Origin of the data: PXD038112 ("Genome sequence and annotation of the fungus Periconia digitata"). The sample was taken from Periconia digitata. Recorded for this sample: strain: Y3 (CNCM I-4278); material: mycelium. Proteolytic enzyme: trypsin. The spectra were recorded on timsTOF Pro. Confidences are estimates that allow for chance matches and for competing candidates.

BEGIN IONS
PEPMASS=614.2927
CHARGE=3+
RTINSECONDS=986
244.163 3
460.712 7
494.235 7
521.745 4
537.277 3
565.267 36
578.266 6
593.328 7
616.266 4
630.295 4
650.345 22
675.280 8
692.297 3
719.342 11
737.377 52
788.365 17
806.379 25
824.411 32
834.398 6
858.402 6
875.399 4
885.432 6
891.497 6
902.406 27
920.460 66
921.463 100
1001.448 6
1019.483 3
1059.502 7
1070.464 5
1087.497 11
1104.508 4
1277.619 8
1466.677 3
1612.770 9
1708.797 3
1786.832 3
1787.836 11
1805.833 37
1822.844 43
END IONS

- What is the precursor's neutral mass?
  Neutral mass = 3 × (m/z − 1.00728) = 1839.856 Da.

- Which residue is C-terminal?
  Lysine, K.

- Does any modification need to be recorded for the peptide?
  No.

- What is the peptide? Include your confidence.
  1. DIQHAPGSNPSSGFTTPK [99%]

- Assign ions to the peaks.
  y2 244.163 | b9^2 460.712 | b4 494.235 | a5 537.277 | b5 565.267 | y5 593.328 | b13-NH3^2 616.266 | y13-NH3^2 630.295 | y6 650.345 | b7 719.342 | y7 737.377 | b8-H2O 788.365 | b8 806.379 | y8 824.411 | b9-H2O 902.406 | y9 921.463 | b11-NH3 1087.497 | b11 1104.508 | y15-H2O 1466.677 | y16 1612.770 | y17-NH3 1708.797

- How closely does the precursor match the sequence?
  The calculated m/z equals 614.2990; accordingly, the error equals -10.2 ppm.